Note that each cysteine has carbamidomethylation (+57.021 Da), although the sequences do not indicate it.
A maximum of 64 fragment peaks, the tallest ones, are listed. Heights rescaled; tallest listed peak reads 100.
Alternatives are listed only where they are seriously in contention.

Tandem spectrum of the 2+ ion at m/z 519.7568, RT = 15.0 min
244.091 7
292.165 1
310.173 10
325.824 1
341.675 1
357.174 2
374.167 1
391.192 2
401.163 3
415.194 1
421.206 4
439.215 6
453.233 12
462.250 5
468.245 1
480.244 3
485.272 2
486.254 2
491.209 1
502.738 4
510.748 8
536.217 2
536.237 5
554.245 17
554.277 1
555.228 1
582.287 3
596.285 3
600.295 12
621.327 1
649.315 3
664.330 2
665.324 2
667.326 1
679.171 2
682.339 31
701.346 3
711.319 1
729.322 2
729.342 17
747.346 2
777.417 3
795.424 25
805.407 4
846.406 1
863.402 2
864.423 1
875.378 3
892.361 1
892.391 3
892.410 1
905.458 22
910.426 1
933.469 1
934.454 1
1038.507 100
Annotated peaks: b2 (244.091); y2-18 (292.165); y2 (310.173); y5^2 (341.675); b3 (357.174); y3-18 (421.206); y3 (439.215); y7-18^2 (453.233); y7^2 (462.250); b4-17 (468.245); b4 (485.272); int. LKDE (486.254); precursor-18^2 (510.748); y4-18 (536.237); y4 (554.245); b5-18 (582.287); b5 (600.295); y5-18 (664.330); y5-17 (665.324); y5 (682.339); a6 (701.346); b6-18 (711.319); b6 (729.342); y6-18 (777.417); y6 (795.424); b7-17 (875.378); b7 (892.410); y7-18 (905.458); precursor (1038.507)
Interpretation: DQLKDEYK
Confidence in the match: 0.99
Competing matches: none in contention
Formula: C45H71N11O17 | Calculated mass: 1037.5029 Da | Precursor error: -3.7 ppm | Intensity explained: 86% | Bonds covered: 7 of 7 | Protein: Trigger factor (tig, B8GX17) | Location: 343-350 | Cleavage: one end was not made by the enzyme | Residues whose order the peaks leave open: none

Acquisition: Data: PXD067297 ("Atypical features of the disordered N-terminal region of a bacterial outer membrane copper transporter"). This one is from Caulobacter vibrioides NA1000. Experimental condition: strain: NA1000; medium: PYE. Digestion protease: trypsin. The instrument used was timsTOF Pro.